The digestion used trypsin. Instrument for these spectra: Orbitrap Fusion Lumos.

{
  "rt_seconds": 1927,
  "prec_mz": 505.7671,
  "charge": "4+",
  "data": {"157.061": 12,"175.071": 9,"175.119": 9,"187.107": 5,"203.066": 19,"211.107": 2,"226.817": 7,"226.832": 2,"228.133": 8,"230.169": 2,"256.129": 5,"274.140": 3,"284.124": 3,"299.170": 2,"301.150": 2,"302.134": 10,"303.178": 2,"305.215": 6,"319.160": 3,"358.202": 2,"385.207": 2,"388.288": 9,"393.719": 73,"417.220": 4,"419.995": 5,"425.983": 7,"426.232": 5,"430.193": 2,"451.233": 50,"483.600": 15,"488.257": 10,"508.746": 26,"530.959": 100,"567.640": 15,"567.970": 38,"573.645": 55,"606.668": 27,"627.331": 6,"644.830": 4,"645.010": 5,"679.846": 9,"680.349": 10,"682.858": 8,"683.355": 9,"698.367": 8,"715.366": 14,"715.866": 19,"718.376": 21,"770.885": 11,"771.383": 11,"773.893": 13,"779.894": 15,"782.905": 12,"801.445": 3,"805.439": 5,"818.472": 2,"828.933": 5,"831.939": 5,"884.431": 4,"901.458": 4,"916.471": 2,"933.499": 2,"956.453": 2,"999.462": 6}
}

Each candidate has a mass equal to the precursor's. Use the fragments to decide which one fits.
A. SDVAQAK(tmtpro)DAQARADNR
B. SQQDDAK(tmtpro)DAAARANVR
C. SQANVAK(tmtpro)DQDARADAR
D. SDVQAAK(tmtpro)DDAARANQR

D

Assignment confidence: 0.99
Ions assigned:
175.071	a2
175.119	y1
203.066	b2
228.133	int VQ
274.140	a3
284.124	b3-H2O
299.170	int VQA
302.134	b3
303.178	y2
305.215	cleaved tag
358.202	y6²⁺
385.207	y7-NH3²⁺
393.719	y7²⁺
417.220	y3
430.193	b4
451.233	y8²⁺
483.600	y10³⁺
488.257	y4
508.746	y9²⁺
530.959	y12³⁺
573.645	y13³⁺
606.668	y14³⁺
627.331	y5-NH3
645.010	y15³⁺
679.846	b11-H2O²⁺
680.349	b11-H2O²⁺ iso1
698.367	y6-NH3
884.431	y8-NH3
901.458	y8
999.462	y9-NH3